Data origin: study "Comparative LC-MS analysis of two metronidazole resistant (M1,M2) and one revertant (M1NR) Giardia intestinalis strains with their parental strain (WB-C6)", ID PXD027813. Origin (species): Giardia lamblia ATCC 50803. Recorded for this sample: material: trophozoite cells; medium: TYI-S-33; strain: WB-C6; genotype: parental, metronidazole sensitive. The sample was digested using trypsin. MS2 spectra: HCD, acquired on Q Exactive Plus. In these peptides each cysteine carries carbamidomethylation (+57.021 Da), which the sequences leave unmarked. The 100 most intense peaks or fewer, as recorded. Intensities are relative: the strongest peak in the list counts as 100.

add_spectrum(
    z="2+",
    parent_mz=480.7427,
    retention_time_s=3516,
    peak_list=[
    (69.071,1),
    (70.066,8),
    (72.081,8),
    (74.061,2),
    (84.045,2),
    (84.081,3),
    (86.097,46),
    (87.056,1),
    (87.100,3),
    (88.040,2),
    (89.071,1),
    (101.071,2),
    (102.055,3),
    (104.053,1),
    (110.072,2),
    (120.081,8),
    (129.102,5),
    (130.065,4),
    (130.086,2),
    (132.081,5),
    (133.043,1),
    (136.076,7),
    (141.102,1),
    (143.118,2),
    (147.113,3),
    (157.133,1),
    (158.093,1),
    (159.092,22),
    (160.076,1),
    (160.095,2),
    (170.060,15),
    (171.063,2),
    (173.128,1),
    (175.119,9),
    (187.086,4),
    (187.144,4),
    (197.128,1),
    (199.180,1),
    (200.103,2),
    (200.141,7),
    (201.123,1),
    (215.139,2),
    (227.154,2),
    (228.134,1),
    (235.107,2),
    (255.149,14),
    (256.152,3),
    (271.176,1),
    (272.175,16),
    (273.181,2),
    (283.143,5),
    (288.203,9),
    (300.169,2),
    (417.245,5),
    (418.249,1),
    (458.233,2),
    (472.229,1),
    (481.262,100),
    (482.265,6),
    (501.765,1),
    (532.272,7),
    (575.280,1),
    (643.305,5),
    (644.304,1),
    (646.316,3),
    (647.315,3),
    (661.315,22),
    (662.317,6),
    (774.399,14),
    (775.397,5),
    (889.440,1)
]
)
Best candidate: WLEDEIR (prob. 0.99)
Modifications: none | Chemical formula: C43H65N11O14 | Error: -0.4 ppm | Intensity explained: 42% | Backbone bonds with an ion: 6 of 6 | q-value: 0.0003 | Order taken from the database: none
Interpreted peaks:
  175.119 y_1
  288.203 y_2
  417.245 y_3
  532.272 y_4
  661.315 y_5
  774.399 y_6
  300.169 b_2
  158.093 y_1-17
  271.176 y_2-17
  643.305 y_5-18
  272.175 a_2
  472.229 p-17(2+)
  84.045 Imm-E-18
  86.097 Imm-L/I
  88.040 Imm-D
  102.055 Imm-E
  159.092 Imm-W
  87.100 Imm-L/I isotope
  160.095 Imm-W isotope
  273.181 a_2 isotope
  418.249 y_3 isotope
  644.304 y_5-18 isotope
  662.317 y_5 isotope
  775.397 y_6 isotope